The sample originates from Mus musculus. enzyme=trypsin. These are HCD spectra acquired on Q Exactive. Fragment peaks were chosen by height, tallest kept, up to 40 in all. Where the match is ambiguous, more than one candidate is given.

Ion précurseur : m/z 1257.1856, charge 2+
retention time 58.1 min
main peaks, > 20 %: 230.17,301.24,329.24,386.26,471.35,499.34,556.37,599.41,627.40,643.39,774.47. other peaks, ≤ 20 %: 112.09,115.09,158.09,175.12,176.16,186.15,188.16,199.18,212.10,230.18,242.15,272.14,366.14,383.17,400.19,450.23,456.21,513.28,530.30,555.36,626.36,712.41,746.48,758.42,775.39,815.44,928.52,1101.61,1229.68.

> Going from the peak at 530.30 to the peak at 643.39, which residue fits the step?
That is a gap of 113.09, so it matches leucine or isoleucine (L/I) (residue mass 113.08).

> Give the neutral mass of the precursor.
Neutral mass: 2512.357 Da; formula: (m/z − 1.00728) × 2.

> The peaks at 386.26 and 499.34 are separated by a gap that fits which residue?
Spacing 113.08 -> leucine or isoleucine (L/I), residue mass 113.08.

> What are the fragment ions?
y1	175.12
y4	530.30
y5	643.39
y6	758.42
y7	815.44
y8	928.52
b1	329.24
b2	386.26
b3	499.34
b4	556.37
b5	627.40
b6	774.47
b9	1101.61
b10	1229.68
y1-NH3	158.09
y2-NH3	272.14
y3-NH3	400.19
y4-NH3	513.28
y5-NH3	626.36
a1	301.24
a3	471.35
a5	599.41
a6	746.48
internal QI	242.15
internal PTEQ	456.21
imm. R-NH3	112.09
cleaved tag	230.17

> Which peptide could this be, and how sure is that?
[TMT6plex]-VGIGAFPTEQINEIGDLLQNR 99%

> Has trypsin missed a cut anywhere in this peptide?
None.

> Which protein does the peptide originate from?
Adenylosuccinate synthetase isozyme 1 (Adss1, P28650), residues 305 to 325.

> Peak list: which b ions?
b1, b2, b3, b4, b5, b6, b9 and b10.